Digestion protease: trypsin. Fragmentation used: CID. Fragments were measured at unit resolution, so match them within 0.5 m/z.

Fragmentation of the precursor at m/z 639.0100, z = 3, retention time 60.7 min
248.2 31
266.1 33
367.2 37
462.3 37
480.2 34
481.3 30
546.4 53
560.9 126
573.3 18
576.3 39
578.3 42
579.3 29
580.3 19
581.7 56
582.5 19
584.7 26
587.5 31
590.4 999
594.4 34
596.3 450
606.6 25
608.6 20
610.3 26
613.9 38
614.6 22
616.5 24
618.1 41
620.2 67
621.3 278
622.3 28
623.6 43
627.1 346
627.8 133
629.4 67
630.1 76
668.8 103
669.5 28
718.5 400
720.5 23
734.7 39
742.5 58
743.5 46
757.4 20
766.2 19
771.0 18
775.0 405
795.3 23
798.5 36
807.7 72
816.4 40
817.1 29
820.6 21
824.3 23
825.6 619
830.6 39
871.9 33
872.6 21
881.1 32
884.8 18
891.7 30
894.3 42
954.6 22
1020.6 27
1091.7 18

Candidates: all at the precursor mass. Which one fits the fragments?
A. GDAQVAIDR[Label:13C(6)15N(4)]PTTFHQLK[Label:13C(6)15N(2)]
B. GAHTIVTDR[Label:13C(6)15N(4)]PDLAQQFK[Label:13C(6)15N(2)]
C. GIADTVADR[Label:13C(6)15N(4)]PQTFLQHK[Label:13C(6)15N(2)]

GAHTIVTDR[Label:13C(6)15N(4)]PDLAQQFK[Label:13C(6)15N(2)], choice B. Matches among the b and y ions: 5 for A, 20 for B and 4 for C.

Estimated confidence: high
What each peak is: 629.4 (y5), 742.5 (y6), 954.6 (y8), 560.9 (y9++), 668.8 (y11++), 718.5 (y12++), 775.0 (y13++), 825.6 (y14++), 596.3 (y15+++), 266.1 (b3), 367.2 (b4), 480.2 (b5), 795.3 (b8), 881.1 (b16++), 248.2 (b3-H2O), 462.3 (b5-H2O)